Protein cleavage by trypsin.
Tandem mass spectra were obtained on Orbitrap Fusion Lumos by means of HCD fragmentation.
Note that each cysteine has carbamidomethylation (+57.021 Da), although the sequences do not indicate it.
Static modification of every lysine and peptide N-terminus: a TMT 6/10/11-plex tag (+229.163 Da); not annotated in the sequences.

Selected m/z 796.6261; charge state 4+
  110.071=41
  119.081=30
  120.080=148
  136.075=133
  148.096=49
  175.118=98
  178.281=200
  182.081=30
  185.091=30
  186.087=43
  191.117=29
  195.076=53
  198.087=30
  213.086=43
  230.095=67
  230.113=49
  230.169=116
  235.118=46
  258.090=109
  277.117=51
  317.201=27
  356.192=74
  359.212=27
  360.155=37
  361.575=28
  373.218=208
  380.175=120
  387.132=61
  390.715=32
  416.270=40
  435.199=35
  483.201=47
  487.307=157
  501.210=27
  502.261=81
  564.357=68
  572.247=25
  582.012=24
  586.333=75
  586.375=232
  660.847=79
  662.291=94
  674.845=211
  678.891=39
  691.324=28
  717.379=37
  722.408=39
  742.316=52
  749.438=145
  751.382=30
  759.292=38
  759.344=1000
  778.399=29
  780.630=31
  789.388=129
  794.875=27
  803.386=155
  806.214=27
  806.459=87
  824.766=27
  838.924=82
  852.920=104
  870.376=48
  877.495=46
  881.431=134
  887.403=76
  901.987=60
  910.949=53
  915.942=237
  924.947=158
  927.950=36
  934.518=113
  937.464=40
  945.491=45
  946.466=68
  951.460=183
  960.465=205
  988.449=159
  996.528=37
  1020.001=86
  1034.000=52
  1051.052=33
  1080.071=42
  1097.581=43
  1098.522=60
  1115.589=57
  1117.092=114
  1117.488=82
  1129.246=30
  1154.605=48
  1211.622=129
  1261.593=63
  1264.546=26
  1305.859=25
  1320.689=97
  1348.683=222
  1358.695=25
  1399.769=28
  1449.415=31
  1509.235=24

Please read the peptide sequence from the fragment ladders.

Precursor (4+) at m/z 796.6261: neutral mass 3182.475 Da.

y series, read from the C-terminus, beginning at water plus a proton (19.018):
y1 175.118: +156.100 = R
y3 373.218: +198.100 = a gap that could be P + T
y4 502.261: +129.043 = E
y5 662.291: +160.030 = C(+57.02)
y6 759.344: +97.053 = P
y7 887.403: +128.059 = Q
y8 988.449: +101.046 = T
y9 1117.488: +129.039 = E
Final y -> MH+: 2065.99 = unidentified residues

b ladder, starting at 1.007 for a proton, read from the N-terminus:
b1 317.201: +316.194 = S with the terminal +229.16
b2 416.270: +99.069 = V
b3 487.307: +71.037 = A
b4 586.375: +99.068 = V
b5 749.438: +163.063 = Y
b6 806.459: +57.021 = G
b7 934.518: +128.059 = Q
b8 1097.581: +163.063 = Y
b9 1154.605: +57.024 = G
b10 1211.622: +57.017 = G
b11 1348.683: +137.061 = H

Joining the ladders at b 1348.683 and y 1117.488: 718.32 = unidentified residues

Partial sequence: SVAVYGQYGGH<718.32>ETQPCE<198.100>R.

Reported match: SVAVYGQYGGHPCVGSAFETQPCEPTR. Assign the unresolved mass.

- PC[+57.0215]VGSAF: calculated 718.311, observed 718.32
- PT: calculated 198.100, observed 198.100
Whole peptide: calculated 3182.475 Da, measured 3182.475.

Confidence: confident, 99%
Fragment ions: 175.12: y1 | 373.22: y3 | 502.26: y4 | 662.29: y5 | 759.34: y6 | 380.18: y6²⁺ | 887.40: y7 | 988.45: y8 | 1117.49: y9 | 317.20: b1 | 416.27: b2 | 487.31: b3 | 586.38: b4 | 749.44: b5 | 806.46: b6 | 934.52: b7 | 1097.58: b8 | 1154.61: b9 | 1211.62: b10 | 1348.68: b11 | 674.85: b11²⁺ | 803.39: b13²⁺ | 852.92: b14²⁺ | 881.43: b15²⁺ | 924.95: b16²⁺ | 960.47: b17²⁺ | 1034.00: b18²⁺ | 1098.52: b19²⁺ | 1261.59: b22²⁺ | 356.19: y3-NH3 | 742.32: y6-NH3 | 870.38: y7-NH3 | 435.20: y7-H2O²⁺ | 794.88: b13-NH3²⁺ | 915.94: b16-H2O²⁺ | 951.46: b17-H2O²⁺ | 1320.69: a11 | 186.09: int GQ | 230.10: int PC-CO | 230.11: int TQ | 235.12: int HP | 258.09: int PC | 277.12: int FE | 387.13: int PCE | 501.21: int PCVGS | 572.25: int PCVGSA | 110.07: H immonium | 120.08: F immonium | 136.08: Y immonium | 230.17: cleaved tag